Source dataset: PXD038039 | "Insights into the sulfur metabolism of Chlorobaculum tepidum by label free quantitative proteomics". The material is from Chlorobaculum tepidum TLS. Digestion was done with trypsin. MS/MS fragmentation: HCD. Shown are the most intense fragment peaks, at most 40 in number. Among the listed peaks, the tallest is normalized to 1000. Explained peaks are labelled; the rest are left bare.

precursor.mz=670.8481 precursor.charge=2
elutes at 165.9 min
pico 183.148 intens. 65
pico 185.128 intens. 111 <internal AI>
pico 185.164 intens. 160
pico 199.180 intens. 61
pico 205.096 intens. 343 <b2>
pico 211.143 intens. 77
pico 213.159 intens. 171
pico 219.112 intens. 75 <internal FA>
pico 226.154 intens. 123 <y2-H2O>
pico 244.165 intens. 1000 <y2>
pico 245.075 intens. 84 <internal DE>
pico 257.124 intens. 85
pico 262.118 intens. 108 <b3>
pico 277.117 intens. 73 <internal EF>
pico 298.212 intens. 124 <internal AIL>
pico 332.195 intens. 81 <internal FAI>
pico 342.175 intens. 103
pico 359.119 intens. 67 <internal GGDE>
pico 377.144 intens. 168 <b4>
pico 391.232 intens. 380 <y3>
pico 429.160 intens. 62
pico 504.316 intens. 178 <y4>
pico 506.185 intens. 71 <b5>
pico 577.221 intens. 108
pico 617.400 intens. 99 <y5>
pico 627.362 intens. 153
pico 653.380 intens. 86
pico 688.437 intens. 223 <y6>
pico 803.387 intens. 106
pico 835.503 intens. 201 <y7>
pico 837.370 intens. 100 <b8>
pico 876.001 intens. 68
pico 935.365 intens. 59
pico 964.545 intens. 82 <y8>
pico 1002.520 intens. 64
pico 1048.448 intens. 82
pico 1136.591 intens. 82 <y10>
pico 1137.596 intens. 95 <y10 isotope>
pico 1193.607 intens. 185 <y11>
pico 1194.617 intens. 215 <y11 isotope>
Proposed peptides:
1. FGGDEFAILFPK: 99%
Molecular formula: C66H93N13O17
Monoisotopic mass: 1339.6812 Da
Mass error: +0.3 ppm
Share of listed intensity explained: 74%
Bond coverage: 10 of 11
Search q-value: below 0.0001
Source protein: diguanylate cyclase (CT1105, Q8KDE7)
Protein's organism: Chlorobaculum tepidum
Order taken from the database: P11-K12